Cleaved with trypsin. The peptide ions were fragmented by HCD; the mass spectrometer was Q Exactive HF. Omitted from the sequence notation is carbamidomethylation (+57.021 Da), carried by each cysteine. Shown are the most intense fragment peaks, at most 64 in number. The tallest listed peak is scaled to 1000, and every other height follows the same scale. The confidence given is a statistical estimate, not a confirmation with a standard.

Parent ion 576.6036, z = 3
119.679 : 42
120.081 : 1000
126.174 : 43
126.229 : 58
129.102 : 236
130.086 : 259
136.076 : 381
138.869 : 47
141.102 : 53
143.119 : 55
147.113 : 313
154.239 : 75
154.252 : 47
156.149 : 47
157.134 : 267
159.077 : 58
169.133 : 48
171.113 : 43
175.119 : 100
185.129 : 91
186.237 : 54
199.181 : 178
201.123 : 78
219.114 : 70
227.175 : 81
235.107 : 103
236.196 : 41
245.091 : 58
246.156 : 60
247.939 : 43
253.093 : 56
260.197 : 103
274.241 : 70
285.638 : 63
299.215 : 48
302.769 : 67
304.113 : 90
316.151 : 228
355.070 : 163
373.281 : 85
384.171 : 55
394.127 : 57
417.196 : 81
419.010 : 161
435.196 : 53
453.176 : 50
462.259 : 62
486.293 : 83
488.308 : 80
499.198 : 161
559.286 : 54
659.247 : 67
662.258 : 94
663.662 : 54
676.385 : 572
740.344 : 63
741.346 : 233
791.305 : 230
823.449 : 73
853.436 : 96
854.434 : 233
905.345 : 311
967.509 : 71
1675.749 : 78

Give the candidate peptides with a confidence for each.
#1 M(+15.99)VHDYENFTSDLLK, probability 99%

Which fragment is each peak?
120.081	imm. F
129.102	y1-H2O
130.086	y1-NH3
136.076	imm. Y
147.113	y1
199.181	internal LL-CO
219.114	a2
227.175	internal LL
253.093	internal HD
260.197	y2
304.113	internal TSD
316.151	internal SDL
373.281	y3
384.171	b3
417.196	internal TSDL
435.196	b4-CH4SO
453.176	b7++
488.308	y4
499.198	b4
662.258	b5
676.385	y6
741.346	y12++
791.305	b6
823.449	y7
905.345	b7

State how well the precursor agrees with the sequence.
Expected m/z 576.6030; deviation +1.0 ppm.

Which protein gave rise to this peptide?
Spectrin beta chain (beta-Spec, Q00963), residues 299 to 312.

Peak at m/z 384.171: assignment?
m/z 384.171 is assigned as b3, that is, the first 3 residues (MVH), charge 1+.

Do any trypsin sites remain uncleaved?
Zero.